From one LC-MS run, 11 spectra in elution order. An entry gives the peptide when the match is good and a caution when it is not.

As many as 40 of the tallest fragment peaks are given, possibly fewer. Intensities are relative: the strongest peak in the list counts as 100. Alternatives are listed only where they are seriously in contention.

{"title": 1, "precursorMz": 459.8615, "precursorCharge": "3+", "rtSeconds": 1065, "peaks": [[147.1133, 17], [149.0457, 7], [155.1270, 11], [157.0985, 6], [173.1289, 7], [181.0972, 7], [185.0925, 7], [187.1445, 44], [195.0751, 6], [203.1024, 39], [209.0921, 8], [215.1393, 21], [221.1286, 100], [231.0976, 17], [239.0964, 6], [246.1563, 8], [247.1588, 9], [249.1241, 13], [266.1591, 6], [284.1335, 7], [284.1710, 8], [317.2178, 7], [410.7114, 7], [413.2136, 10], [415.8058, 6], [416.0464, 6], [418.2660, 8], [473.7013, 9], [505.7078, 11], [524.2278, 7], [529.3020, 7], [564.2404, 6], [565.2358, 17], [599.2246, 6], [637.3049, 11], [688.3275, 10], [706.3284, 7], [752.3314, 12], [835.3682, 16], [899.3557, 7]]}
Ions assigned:
m/z 155.1270: y1 +K[+8.0142]
m/z 284.1710: y2 +E
m/z 413.2136: y3 +E
m/z 637.3049: y5 +SH
m/z 752.3314: y6 +D
m/z 565.2358: y9²⁺ +TEM[+15.9949]
m/z 249.1241: b2 +TF
m/z 266.1591: y2-H2O
m/z 835.3682: y7-CH4SO
m/z 505.7078: y8-H2O²⁺
m/z 221.1286: a2
Sequences that fit: {"TFTEM[+15.9949]DSHEEK[+8.0142]": "99%"}
Precursor mass error: -1.4 ppm
Explained intensity: 41%
Precursor neutral mass: 1376.563 Da

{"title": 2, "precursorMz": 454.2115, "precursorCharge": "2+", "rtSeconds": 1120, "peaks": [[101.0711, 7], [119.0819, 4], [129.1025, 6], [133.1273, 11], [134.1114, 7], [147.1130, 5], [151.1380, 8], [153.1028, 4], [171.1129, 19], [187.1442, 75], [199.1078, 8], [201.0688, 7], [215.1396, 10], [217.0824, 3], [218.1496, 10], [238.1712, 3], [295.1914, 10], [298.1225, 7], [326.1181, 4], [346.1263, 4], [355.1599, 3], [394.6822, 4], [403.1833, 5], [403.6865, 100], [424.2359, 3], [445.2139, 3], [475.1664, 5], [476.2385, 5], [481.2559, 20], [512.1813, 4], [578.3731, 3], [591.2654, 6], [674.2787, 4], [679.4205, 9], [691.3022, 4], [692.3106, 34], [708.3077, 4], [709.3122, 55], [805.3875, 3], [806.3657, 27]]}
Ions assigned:
m/z 151.1380: y1 +K[+4.0251]
m/z 238.1712: y2 +S
m/z 295.1914: y3 +G
m/z 424.2359: y4 +E
m/z 481.2559: y5 +G
m/z 709.3122: y6 +C[+125.0477]
m/z 355.1599: y6²⁺
m/z 806.3657: y7 +P
m/z 403.6865: y7²⁺
m/z 199.1078: b2 +TP
m/z 133.1273: y1-H2O
m/z 134.1114: y1-NH3
m/z 691.3022: y6-H2O
m/z 394.6822: y7-H2O²⁺
m/z 171.1129: a2
m/z 298.1225: int PC[+125.0477]-CO
m/z 326.1181: int PC[+125.0477]
m/z 512.1813: int PC[+125.0477]GE
Sequences that fit: {"TPC[+125.0477]GEGSK[+4.0251]": "90%"}
Precursor neutral mass: 906.408 Da

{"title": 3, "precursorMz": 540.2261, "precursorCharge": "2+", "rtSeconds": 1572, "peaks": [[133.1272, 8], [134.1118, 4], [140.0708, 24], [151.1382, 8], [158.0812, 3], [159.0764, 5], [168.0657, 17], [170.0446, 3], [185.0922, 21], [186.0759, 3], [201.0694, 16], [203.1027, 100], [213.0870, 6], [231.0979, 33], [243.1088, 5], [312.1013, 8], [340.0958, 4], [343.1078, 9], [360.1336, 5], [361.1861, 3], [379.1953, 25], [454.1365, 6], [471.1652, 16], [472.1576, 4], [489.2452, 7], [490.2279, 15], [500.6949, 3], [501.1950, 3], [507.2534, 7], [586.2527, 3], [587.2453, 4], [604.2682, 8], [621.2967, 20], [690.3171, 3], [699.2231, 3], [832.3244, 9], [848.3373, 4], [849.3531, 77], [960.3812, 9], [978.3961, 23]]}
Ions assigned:
m/z 151.1382: y1 +K[+4.0251]
m/z 379.1953: y2 +C[+125.0477]
m/z 507.2534: y3 +Q
m/z 621.2967: y4 +N
m/z 849.3531: y5 +C[+125.0477]
m/z 978.3961: y6 +E
m/z 231.0979: b2 +TE
m/z 133.1272: y1-H2O
m/z 134.1118: y1-NH3
m/z 361.1861: y2-H2O
m/z 489.2452: y3-H2O
m/z 490.2279: y3-NH3
m/z 604.2682: y4-NH3
m/z 832.3244: y5-NH3
m/z 960.3812: y6-H2O
m/z 213.0870: b2-H2O
m/z 203.1027: a2
m/z 243.1088: int NQ
m/z 343.1078: int C[+125.0477]N
m/z 471.1652: int C[+125.0477]NQ
m/z 699.2231: int C[+125.0477]NQC[+125.0477]
Sequences that fit: {"TEC[+125.0477]NQC[+125.0477]K[+4.0251]": "90%"}
Precursor neutral mass: 1078.438 Da

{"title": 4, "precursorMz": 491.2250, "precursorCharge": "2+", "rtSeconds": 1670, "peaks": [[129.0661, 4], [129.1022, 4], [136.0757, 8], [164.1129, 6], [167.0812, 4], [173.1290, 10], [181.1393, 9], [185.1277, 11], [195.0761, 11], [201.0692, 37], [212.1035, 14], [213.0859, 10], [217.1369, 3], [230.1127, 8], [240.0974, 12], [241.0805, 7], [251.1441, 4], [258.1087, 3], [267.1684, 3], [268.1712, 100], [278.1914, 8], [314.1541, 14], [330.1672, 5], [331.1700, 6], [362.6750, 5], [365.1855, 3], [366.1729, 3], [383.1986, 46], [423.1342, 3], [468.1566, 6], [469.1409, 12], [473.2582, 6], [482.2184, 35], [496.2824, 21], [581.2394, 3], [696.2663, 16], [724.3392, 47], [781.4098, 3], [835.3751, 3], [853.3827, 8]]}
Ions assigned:
m/z 181.1393: y1 +R[+6.0201]
m/z 268.1712: y2 +S
m/z 383.1986: y3 +D
m/z 496.2824: y4 +L
m/z 724.3392: y5 +C[+125.0477]
m/z 362.6750: y5²⁺
m/z 853.3827: y6 +E
m/z 258.1087: b2 +QE
m/z 164.1129: y1-NH3
m/z 251.1441: y2-NH3
m/z 365.1855: y3-H2O
m/z 366.1729: y3-NH3
m/z 835.3751: y6-H2O
m/z 240.0974: b2-H2O
m/z 241.0805: b2-NH3
m/z 468.1566: b3-H2O
m/z 469.1409: b3-NH3
m/z 581.2394: b4-H2O
m/z 696.2663: b5-H2O
m/z 230.1127: a2
m/z 482.2184: parent-H2O²⁺
Sequences that fit: {"QEC[+125.0477]LDSR[+6.0201]": "90%"}
Precursor neutral mass: 980.435 Da

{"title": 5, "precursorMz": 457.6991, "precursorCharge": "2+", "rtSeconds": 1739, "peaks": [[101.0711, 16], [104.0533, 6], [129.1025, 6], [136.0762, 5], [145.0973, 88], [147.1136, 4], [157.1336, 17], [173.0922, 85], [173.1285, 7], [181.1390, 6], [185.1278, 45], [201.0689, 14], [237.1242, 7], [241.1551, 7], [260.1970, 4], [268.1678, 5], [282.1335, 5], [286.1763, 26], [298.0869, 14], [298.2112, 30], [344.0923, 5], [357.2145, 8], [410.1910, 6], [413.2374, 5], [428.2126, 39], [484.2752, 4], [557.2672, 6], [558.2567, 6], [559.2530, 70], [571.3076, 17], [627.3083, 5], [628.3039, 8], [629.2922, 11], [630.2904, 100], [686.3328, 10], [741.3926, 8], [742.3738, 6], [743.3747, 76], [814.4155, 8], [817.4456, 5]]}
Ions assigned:
m/z 185.1278: y1 +R[+10.0083]
m/z 298.2112: y2 +L
m/z 413.2374: y3 +D
m/z 484.2752: y4 +A
m/z 571.3076: y5 +S
m/z 686.3328: y6 +D
m/z 344.0923: b2 +C[+125.0477]D
m/z 201.0689: a1
Sequences that fit: {"C[+125.0477]DSADLR[+10.0083]": "90%"}
Precursor neutral mass: 913.384 Da

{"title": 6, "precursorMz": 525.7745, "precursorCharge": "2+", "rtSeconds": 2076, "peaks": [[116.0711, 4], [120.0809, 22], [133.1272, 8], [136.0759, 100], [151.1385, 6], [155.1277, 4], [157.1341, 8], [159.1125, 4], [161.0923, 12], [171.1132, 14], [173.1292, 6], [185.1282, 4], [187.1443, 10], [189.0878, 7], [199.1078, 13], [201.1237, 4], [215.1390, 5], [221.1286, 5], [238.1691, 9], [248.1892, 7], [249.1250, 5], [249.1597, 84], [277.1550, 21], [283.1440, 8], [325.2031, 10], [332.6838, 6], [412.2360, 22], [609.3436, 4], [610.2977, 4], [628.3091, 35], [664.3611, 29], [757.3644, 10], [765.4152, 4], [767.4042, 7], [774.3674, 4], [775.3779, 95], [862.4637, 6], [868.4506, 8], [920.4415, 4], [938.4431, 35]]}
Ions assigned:
m/z 151.1385: y1 +K[+4.0251]
m/z 248.1892: y2 +P
m/z 664.3611: y6
m/z 332.6838: y6²⁺
m/z 765.4152: y7 +T
m/z 862.4637: y8 +P
m/z 189.0878: b2 +TS
m/z 133.1272: y1-H2O
m/z 161.0923: a2
m/z 120.0809: Imm-F
Sequences that fit: {"TSPTPGDFPK[+4.0251]": "80%", "other": "20%"}
Precursor neutral mass: 1049.534 Da

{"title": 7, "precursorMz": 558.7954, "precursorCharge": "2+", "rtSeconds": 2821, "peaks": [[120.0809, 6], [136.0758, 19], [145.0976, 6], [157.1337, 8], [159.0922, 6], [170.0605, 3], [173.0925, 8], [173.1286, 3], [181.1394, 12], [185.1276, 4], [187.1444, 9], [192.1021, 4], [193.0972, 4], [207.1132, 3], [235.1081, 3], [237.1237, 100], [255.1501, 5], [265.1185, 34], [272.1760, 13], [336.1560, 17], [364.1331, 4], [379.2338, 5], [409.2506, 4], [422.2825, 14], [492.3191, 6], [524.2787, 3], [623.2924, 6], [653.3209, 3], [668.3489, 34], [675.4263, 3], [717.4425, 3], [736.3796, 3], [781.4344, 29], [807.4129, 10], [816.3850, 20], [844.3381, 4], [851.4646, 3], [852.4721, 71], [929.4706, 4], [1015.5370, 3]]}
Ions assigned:
m/z 181.1394: y1 +R[+6.0201]
m/z 668.3489: y5
m/z 781.4344: y6 +L
m/z 1015.5370: y8 +SF
m/z 336.1560: b3 +TSF
m/z 120.0809: Imm-F
Sequences that fit: {"TSFLENMIR[+6.0201]": "98%"}
Precursor mass error: +2.0 ppm
Explained intensity: 20%
Precursor neutral mass: 1115.576 Da

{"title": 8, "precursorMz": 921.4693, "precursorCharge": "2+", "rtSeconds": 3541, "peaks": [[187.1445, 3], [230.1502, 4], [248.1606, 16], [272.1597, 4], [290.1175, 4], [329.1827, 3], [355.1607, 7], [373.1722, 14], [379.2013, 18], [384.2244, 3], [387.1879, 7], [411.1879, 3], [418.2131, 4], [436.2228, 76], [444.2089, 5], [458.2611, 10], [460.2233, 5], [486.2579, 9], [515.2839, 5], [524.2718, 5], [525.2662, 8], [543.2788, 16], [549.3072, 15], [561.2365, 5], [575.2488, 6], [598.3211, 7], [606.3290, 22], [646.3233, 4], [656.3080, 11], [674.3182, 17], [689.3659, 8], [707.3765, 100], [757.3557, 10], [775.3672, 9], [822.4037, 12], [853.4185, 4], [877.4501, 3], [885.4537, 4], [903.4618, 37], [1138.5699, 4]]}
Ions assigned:
m/z 853.4185: y9
m/z 1138.5699: y11 +WV
m/z 822.4037: y16²⁺
m/z 418.2131: y9-H2O²⁺
Sequences that fit: {"TPSAAYLWVGTGASEAEK[+4.0251]": "30%", "NFPQELRSYTVQGFR": "5%", "other": "65%"}
The fragments do not clearly separate these candidates.
Precursor neutral mass: 1840.924 Da

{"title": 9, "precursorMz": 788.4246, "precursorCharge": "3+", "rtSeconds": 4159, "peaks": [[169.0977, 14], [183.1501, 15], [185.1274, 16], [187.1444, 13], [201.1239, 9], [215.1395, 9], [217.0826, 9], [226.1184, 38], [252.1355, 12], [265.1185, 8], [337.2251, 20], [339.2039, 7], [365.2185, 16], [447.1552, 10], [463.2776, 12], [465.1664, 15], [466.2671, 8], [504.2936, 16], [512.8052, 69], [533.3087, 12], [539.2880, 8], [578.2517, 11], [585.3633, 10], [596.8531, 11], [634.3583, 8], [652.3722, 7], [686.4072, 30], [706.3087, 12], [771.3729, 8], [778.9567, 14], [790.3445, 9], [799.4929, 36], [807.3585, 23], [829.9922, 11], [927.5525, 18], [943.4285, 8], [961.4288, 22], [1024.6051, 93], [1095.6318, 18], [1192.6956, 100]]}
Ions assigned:
m/z 185.1274: y1 +R[+10.0083]
m/z 585.3633: y5
m/z 686.4072: y6 +T
m/z 799.4929: y7 +L
m/z 927.5525: y8 +Q
m/z 1024.6051: y9 +P
m/z 512.8052: y9²⁺
m/z 1095.6318: y10 +A
m/z 1192.6956: y11 +P
m/z 596.8531: y11²⁺
m/z 778.9567: y15²⁺
m/z 217.0826: b2 +TD
m/z 465.1664: b4 +TM[+15.9949]
m/z 578.2517: b5 +I
m/z 706.3087: b6 +Q
m/z 807.3585: b7 +T
m/z 961.4288: b9 +PG
m/z 504.2936: y9-NH3²⁺
m/z 447.1552: b4-H2O
m/z 943.4285: b9-H2O
m/z 169.0977: int PA
m/z 187.1444: int LT-CO
m/z 201.1239: int TV
m/z 215.1395: int LT
m/z 226.1184: int PQ
m/z 252.1355: int PGP
m/z 339.2039: int PQL
m/z 365.2185: int PGPL
m/z 533.3087: int PGPLPA
Sequences that fit: {"TDTM[+15.9949]IQTPGPLPAPQLTSTVLR[+10.0083]": "99%"}
Precursor mass error: +3.3 ppm
Explained intensity: 86%
Precursor neutral mass: 2362.252 Da

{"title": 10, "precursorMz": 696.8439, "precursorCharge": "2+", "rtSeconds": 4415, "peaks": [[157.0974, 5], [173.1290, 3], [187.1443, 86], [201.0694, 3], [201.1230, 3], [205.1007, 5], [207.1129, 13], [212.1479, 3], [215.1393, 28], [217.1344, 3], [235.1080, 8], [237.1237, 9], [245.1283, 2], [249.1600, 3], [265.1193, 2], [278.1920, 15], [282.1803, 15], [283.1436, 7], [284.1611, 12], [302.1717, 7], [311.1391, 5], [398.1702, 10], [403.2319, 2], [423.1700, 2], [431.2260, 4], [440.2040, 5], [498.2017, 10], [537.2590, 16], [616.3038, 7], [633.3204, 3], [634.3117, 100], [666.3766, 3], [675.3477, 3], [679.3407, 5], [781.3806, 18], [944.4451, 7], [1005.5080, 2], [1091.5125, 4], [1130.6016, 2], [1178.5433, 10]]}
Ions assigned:
m/z 212.1479: y2 +GK[+8.0142]
m/z 440.2040: y3 +C[+125.0477]
m/z 537.2590: y4 +P
m/z 634.3117: y5 +P
m/z 781.3806: y6 +F
m/z 944.4451: y7 +Y
m/z 1091.5125: y8 +F
m/z 1178.5433: y9 +S
m/z 215.1393: b2 +TL
m/z 302.1717: b3 +S
m/z 284.1611: b3-H2O
m/z 431.2260: b4-H2O
m/z 187.1443: a2
m/z 173.1290: int LS-CO
m/z 201.1230: int LS
m/z 207.1129: int SF-CO
m/z 217.1344: int FP-CO
m/z 235.1080: int SF
m/z 245.1283: int FP
m/z 283.1436: int FY-CO
m/z 311.1391: int FY
m/z 398.1702: int SFY
m/z 423.1700: int PPC[+125.0477]
Sequences that fit: {"TLSFYFPPC[+125.0477]GK[+8.0142]": "90%"}
Precursor neutral mass: 1391.673 Da

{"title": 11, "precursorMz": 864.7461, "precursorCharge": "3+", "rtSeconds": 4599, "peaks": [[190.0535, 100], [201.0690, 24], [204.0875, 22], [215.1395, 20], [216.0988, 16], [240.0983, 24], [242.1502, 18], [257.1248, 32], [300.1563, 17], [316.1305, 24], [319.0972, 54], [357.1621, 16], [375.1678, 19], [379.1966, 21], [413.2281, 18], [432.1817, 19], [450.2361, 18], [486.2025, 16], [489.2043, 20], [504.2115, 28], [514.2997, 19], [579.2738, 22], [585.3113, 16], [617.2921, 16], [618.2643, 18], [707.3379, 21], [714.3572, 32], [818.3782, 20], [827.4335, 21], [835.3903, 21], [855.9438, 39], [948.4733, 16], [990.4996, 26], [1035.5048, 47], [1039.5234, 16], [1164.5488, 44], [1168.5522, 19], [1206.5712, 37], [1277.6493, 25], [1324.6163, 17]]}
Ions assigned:
m/z 379.1966: y2 +C[+125.0477]K[+4.0251]
m/z 450.2361: y3 +A
m/z 579.2738: y4 +E
m/z 707.3379: y5 +Q
m/z 835.3903: y6 +Q
m/z 948.4733: y7 +L
m/z 1035.5048: y8 +S
m/z 1164.5488: y9 +E
m/z 1277.6493: y10 +L
m/z 375.1678: b3 +TSW
m/z 504.2115: b4 +E
m/z 617.2921: b5 +L
m/z 818.3782: y6-NH3
m/z 357.1621: b3-H2O
m/z 486.2025: b4-H2O
Sequences that fit: {"TSWELQDAQQQLESLQQEAC[+125.0477]K[+4.0251]": "90%"}
Precursor neutral mass: 2591.216 Da

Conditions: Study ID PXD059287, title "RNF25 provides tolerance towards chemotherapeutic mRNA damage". Sample organism: Homo sapiens. The enzyme used for digestion was trypsin. Precursors were fragmented using HCD; instrument: Q Exactive Plus.